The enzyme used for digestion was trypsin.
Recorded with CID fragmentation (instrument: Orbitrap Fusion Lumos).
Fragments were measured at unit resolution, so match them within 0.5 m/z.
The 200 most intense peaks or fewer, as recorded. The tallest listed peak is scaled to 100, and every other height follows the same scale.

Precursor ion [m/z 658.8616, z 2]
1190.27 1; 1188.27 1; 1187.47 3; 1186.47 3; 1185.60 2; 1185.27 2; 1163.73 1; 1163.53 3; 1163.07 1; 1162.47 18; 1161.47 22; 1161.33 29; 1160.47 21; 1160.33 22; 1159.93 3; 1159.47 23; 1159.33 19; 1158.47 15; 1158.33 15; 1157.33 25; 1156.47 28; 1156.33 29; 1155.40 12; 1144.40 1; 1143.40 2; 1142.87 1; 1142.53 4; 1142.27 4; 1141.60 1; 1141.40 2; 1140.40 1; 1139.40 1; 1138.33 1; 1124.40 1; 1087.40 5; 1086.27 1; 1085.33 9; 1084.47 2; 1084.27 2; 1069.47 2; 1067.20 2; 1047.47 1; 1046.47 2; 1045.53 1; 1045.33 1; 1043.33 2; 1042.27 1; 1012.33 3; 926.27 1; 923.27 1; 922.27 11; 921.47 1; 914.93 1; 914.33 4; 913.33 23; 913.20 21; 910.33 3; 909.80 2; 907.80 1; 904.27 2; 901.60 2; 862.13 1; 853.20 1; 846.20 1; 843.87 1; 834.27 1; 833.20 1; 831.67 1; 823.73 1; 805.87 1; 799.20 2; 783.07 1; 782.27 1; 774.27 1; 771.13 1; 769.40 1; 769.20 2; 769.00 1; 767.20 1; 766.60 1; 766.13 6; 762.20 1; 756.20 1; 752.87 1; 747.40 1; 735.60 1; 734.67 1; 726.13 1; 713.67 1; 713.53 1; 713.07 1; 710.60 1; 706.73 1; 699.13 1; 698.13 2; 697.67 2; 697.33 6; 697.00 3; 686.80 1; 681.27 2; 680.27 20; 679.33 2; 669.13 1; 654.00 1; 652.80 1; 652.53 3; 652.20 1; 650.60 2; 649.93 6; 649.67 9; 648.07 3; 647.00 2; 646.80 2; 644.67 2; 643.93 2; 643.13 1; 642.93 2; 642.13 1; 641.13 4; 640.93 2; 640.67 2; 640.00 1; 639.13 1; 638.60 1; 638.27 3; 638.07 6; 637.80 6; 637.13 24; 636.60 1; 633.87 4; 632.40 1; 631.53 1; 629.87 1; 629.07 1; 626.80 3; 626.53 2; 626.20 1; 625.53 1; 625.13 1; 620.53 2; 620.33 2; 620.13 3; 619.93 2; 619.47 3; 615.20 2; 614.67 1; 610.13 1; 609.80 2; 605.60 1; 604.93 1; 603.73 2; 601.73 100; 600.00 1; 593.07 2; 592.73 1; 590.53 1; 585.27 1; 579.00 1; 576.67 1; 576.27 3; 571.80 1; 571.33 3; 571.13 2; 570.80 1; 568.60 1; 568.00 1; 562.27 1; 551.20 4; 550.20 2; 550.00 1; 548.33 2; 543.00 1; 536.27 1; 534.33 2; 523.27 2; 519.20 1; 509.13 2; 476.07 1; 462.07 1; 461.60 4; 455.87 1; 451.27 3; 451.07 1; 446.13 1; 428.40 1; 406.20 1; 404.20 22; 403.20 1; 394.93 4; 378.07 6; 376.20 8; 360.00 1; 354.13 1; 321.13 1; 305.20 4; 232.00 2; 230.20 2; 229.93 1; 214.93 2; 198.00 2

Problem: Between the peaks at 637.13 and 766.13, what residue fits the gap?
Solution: The observed gap, 129.00, agrees with the residue mass of glutamate (E), 129.04.

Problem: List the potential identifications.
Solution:
* [TMTpro]-VFEK[Glutaryl]YGR (confidence 0.90)

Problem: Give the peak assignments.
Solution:
y(2): 232.00
a(1): 376.20
y(3)-NH3: 378.07
y(3): 394.93
b(1): 404.20
a(2): 523.27
b(2): 551.20
y(4)-NH3: 620.13
y(4): 637.13
precursor-H2O²⁺: 649.67
b(3): 680.27
b(3) iso1: 681.27
y(5): 766.13
y(6): 913.33
y(6) iso1: 914.33
b(4): 922.27
b(4) iso1: 923.27
b(5): 1085.33
b(5) iso1: 1086.27
b(6): 1142.53

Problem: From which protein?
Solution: Serine/arginine-rich splicing factor 2 (SRSF2, Q01130), residues 33 to 39; it is shared, with other genes numbering 1.

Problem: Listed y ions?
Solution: y2, y3, y4, y5 and y6.

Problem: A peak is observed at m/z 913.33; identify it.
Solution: Peak m/z 913.33 -> y(6): the last 6 residues (FEKYGR), charge 1+.